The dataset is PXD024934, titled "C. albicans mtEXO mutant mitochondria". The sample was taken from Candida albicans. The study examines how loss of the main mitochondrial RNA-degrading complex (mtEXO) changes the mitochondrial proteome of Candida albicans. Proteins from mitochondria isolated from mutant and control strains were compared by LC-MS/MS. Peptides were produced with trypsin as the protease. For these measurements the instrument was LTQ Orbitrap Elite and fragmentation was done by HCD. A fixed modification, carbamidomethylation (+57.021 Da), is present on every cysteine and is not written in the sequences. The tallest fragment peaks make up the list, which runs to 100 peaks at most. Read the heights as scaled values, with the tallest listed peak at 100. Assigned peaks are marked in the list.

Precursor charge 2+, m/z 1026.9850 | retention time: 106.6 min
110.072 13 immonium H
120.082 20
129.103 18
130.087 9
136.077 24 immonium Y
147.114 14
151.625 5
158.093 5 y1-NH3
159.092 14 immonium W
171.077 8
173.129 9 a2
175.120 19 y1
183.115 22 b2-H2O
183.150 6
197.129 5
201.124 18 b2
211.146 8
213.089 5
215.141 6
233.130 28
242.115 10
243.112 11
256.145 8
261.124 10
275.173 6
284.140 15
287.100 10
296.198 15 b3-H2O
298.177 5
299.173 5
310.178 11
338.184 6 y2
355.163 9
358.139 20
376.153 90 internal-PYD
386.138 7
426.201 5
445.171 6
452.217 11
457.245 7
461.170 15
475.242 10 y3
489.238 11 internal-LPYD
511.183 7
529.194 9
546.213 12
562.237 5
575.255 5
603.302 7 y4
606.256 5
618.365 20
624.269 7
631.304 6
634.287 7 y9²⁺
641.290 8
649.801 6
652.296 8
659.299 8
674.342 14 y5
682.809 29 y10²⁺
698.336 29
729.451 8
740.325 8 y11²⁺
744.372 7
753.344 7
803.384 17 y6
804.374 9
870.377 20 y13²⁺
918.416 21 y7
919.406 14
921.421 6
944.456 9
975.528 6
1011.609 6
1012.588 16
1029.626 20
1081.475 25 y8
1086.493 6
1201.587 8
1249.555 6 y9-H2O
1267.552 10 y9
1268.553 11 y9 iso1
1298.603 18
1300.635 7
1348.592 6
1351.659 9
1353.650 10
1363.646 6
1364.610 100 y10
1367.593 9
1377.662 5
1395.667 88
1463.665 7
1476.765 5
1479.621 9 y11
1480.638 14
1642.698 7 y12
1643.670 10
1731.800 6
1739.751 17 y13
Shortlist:
- VTLPYDPWYDEAQHYR: 99%
Monoisotopic mass: 2051.9377 Da; Intensity explained: 43%; Bonds covered: 14 of 15; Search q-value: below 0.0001; Protein match: Mitochondrial inner membrane i-AAA protease complex subunit MGR1 (MGR1, Q5AHC2); Position in protein: 146-161; Neutral mass: 2051.955 Da
Likely co-fragmented peptide: TSAGNDLPPQEAETWFYK, 2+, precursor 1027.48. Ions: y1 147.114, y2 310.178, y3 457.245, b7 659.299, y5 744.372, y7 944.456, y11 1395.667